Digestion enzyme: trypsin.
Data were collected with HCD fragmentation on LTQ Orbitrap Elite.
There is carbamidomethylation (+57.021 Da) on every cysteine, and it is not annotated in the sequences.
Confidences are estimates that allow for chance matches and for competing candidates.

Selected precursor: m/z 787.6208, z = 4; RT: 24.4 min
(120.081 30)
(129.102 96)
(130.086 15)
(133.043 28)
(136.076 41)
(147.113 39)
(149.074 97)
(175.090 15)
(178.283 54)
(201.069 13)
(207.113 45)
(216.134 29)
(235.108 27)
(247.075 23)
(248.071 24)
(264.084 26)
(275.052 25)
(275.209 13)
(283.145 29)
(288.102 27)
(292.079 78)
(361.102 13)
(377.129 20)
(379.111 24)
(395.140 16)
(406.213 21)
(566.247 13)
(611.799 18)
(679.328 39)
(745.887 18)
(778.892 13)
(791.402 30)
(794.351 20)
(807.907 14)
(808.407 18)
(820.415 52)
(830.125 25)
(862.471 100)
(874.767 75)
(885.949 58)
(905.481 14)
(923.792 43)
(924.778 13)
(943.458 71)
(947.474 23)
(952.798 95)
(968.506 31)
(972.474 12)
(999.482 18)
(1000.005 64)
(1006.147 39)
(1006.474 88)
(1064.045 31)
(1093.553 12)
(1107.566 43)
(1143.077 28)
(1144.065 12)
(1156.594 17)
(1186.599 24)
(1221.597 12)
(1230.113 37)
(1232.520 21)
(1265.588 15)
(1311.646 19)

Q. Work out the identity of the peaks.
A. 147.113 y1; 406.213 y3; 566.247 y4; 679.328 y5; 794.351 y6; 1232.520 y10; 807.907 y13++; 885.949 y15++; 943.458 y16++; 1000.005 y17++; 1064.045 y18++; 1107.566 y19++; 1143.077 y20++; 1186.599 y21++; 791.402 y21+++; 1230.113 y22++; 820.415 y22+++; 1311.646 y23++; 874.767 y23+++; 923.792 y24+++; 952.798 y25+++; 1006.147 y26+++; 292.079 b2; 379.111 b3; 129.102 y1-H2O; 130.086 y1-NH3; 1221.597 y22-NH3++; 361.102 b3-H2O; 264.084 a2; 207.113 internal SF-CO; 216.134 internal SK; 235.108 internal SF; 248.071 internal CS; 377.129 internal CSF-H2O; 395.140 internal CSF; 120.081 immonium F; 133.043 immonium C(cam); 136.076 immonium Y; 808.407 y13++ M+1; 1006.474 y26+++ M+1

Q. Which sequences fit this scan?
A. MCSFYSSASKLDGVILRPEPDDLCCVK, probability 99%